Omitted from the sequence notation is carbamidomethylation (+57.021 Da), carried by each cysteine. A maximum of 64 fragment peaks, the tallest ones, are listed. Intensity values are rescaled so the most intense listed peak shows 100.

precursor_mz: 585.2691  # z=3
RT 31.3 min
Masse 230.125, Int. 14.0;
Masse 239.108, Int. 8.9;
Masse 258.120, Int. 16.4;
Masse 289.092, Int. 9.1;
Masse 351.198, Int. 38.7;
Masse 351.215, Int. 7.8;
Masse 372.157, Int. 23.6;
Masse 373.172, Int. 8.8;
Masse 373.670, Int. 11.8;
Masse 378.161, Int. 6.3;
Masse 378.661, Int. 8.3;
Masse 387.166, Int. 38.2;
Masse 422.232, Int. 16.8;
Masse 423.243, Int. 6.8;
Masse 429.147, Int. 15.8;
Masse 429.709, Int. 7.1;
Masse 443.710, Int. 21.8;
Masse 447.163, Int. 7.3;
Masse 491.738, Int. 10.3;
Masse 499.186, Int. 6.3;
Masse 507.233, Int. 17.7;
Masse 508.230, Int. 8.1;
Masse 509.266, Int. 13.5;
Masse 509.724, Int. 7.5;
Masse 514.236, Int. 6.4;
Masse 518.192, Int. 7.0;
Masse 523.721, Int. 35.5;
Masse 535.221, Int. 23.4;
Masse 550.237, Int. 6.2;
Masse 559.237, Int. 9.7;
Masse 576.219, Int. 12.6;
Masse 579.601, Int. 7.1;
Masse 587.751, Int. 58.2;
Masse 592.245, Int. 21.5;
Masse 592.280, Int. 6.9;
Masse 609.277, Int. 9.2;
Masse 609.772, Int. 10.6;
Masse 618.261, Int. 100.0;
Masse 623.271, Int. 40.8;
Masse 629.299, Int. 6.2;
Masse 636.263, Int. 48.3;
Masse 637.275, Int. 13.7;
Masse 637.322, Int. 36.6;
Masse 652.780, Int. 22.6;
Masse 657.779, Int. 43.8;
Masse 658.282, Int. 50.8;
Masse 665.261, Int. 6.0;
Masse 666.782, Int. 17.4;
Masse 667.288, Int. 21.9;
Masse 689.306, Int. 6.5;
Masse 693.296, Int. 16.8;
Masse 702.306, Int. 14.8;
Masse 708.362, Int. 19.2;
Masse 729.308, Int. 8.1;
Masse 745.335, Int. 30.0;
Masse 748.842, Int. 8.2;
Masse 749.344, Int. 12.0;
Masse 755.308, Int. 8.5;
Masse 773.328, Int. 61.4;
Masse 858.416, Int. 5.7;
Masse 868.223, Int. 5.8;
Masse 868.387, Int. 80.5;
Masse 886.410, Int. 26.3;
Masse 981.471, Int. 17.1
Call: QFNYT(-h2o)HICAGASAFGK, 0.70
Precursor neutral mass: 1752.785 Da
What each peak is:
- b2-H2O, 258.120
- int. CAG, 289.092
- y3, 351.198
- b3-H2O, 372.157
- b6-H2O²⁺, 378.161
- b6²⁺, 387.166
- y4, 422.232
- b7²⁺, 443.710
- y5, 509.266
- b8²⁺, 523.721
- b4-H2O, 535.221
- b9-H2O²⁺, 550.237
- b9²⁺, 559.237
- p-NH3³⁺, 579.601
- b10²⁺, 587.751
- y12-H2O²⁺, 592.280
- b5-H2O, 618.261
- b11²⁺, 623.271
- b5, 636.263
- y7, 637.322
- b12-H2O²⁺, 657.779
- b12-H2O²⁺+i, 658.282
- b12²⁺, 666.782
- b12²⁺+i, 667.288
- b13-H2O²⁺, 693.296
- b13²⁺, 702.306
- y8, 708.362
- a6, 745.335
- b6-H2O, 755.308
- b6, 773.328
- a7, 858.416
- y9, 868.387
- b7, 886.410
- y10, 981.471

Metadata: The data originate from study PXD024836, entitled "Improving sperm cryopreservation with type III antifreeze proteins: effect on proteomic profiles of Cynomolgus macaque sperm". The sample: organism: Macaca fascicularis; material: sperm. Protein cleavage by trypsin. The mass spectrometer was timsTOF Pro.